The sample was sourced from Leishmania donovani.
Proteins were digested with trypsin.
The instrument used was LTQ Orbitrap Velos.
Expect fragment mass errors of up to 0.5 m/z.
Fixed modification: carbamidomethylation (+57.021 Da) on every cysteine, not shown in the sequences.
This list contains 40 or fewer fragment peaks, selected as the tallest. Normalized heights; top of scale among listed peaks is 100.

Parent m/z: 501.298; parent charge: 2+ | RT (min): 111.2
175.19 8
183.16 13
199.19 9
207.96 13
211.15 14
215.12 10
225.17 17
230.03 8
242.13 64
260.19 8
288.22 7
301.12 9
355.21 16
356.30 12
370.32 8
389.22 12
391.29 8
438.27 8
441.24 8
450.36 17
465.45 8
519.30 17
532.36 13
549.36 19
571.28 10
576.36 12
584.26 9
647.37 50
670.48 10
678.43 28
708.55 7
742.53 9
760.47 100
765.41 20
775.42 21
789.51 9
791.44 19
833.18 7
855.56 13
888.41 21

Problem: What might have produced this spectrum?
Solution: LQLQQMLK
P(correct): 99%

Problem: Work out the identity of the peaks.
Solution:
| m/z | ion |
|---|---|
| 225.17 | b2-NH3 |
| 242.13 | b2 |
| 260.19 | y2 |
| 355.21 | b3 |
| 391.29 | y3 |
| 465.45 | b4-H2O |
| 519.30 | y4 |
| 647.37 | y5 |
| 760.47 | y6 |
| 855.56 | b7 |
| 888.41 | y7 |

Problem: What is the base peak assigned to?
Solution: m/z 760.47 is y6: the last 6 residues (LQQMLK), charge 1+.

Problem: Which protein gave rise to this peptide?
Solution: Proteasome subunit beta (CGC20_21695, A0A504X9U9), residues 144 to 151 (other genes whose proteins hold it: 1).

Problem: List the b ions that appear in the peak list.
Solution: b2, b3 and b7.

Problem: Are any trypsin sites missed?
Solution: No missed cleavages.